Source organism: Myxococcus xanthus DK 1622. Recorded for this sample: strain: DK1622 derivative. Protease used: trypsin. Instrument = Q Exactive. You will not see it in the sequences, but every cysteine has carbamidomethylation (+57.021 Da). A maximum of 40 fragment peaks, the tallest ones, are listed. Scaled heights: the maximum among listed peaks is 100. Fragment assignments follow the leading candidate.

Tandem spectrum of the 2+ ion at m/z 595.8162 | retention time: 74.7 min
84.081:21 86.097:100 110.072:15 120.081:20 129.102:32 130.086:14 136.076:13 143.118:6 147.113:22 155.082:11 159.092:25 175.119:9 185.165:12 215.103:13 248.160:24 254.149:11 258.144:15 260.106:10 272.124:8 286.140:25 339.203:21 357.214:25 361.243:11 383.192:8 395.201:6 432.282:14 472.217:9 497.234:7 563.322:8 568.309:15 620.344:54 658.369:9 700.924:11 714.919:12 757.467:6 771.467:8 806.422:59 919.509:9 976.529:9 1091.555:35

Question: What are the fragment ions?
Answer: {"86.097": "immonium L/I", "806.422": "y7", "620.344": "y6", "1091.555": "y10", "129.102": "y1-H2O", "286.140": "int(N(deam)GL)", "159.092": "immonium W", "248.160": "y2", "147.113": "y1", "84.081": "immonium K-NH3", "432.282": "y4", "130.086": "y1-NH3", "215.103": "b2", "361.243": "y3", "260.106": "int(GMA)", "976.529": "y9", "472.217": "int(N(deam)GLW)", "919.509": "y8", "272.124": "b3", "563.322": "y5", "395.201": "y7-NH3++"}

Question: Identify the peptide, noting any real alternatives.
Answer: VN(deam)GLWGMALTK
Probability correct: 0.99
Runners-up: n/a

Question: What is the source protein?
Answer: Adenylosuccinate synthetase (purA, Q1D936), residues 327 to 337.

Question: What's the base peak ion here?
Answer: The annotation at m/z 86.097 is immonium L/I, which stands for the immonium ion of leucine or isoleucine.

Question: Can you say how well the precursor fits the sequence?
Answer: Error +1.1 ppm vs. calculated m/z 595.8155.